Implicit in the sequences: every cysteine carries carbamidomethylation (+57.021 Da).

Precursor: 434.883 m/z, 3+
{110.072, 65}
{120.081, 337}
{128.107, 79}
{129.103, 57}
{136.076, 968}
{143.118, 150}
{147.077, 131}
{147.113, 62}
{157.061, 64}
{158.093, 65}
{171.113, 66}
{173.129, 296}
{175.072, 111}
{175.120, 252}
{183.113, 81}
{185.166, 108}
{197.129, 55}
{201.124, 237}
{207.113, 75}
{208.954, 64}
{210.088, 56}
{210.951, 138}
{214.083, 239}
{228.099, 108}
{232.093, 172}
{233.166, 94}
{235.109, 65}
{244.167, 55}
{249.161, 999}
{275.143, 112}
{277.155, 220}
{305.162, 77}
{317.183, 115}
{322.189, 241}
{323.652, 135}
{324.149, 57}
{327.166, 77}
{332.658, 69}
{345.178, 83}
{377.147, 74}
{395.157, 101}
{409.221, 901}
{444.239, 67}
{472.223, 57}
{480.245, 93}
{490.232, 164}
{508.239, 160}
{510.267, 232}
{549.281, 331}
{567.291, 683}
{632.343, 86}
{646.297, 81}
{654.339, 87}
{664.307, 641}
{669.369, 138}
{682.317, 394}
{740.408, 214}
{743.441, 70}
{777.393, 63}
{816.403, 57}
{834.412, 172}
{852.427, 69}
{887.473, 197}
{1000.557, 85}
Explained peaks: a2 249.161, Imm-Y 136.076, y3 409.221, y5 567.291, y6-H2O 664.307, y6 682.317, Imm-F 120.081, y5-H2O 549.281, IS-CO internal 173.129, y1 175.120, y2 322.189, SSG-H2O internal 214.083, IS internal 201.124, y4 510.267, b2 277.155, y8-H2O 834.412, SSG internal 232.093, b5-H2O 490.232, b5 508.239, GL-CO internal 143.118, SS-CO internal 147.077, y5-H2O 2+ 275.143, SS internal 175.072, a5 480.245, ISSG internal 345.178, IS-H2O internal 183.113, y2-NH3 305.162, SF-CO internal 207.113, y6-H2O 2+ 332.658, y8 852.427, GL internal 171.113, y1-NH3 158.093, SF internal 235.109, SS-H2O internal 157.061, y7-H2O 777.393
Proposed peptides:
1) YISSGLDGTSFR - confident
Mods: none | Elemental formula: C57H87N15O20 | Theoretical neutral mass: 1301.6252 Da | Cleavages seen: 9 of 11 | Source protein: E3 ubiquitin-protein ligase Arkadia (RNF111, Q6ZNA4) | Residues: 862-873 | Observed mass: 1301.627 Da

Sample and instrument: Species sampled: Homo sapiens. Proteins were cut into peptides with trypsin. The experiment used HCD for fragmentation.